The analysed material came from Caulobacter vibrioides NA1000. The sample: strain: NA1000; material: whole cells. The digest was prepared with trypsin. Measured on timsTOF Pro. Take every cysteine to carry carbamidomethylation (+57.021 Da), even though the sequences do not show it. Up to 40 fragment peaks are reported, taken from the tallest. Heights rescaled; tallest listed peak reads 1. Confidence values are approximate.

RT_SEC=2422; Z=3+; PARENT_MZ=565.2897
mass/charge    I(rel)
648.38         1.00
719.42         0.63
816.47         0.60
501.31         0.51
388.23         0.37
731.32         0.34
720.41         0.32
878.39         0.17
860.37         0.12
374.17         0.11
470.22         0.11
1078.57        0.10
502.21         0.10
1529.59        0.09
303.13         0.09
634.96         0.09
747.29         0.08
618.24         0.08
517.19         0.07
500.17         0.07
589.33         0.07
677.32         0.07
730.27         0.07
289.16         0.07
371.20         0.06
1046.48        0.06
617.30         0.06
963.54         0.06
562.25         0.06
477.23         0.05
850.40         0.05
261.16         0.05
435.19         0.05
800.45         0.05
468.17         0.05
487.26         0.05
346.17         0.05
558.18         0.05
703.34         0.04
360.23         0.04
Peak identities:
- 289.16: y2 +NR
- 388.23: y3 +V
- 501.31: y4 +I
- 648.38: y5 +F
- 719.42: y6 +A
- 816.47: y7 +P
- 963.54: y8 +F
- 1078.57: y9 +D
- 487.26: b5
- 731.32: b7 +ED
- 878.39: b8 +F
- 1046.48: b10 +PA
- 371.20: y3-NH3
- 470.22: b5-NH3
- 860.37: b8-H2O
- 850.40: a8
- 261.16: int FI
- 374.17: int TSNA
Possible peptides:
#1 ITSNAEDFPAFIVNR - near certain
Chemical formula: C76H116N20O24
Calculated monoisotopic mass: 1692.8471 Da
Explained intensity: 73%
Bonds covered: 9 of 14
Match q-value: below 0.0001
Source protein: 3-hydroxybutyryl-CoA dehydrogenase (CCNA_00752, A0A0H3C7Q1)
Location: 178-192
Taxon: Caulobacter vibrioides
Observed mass: 1692.847 Da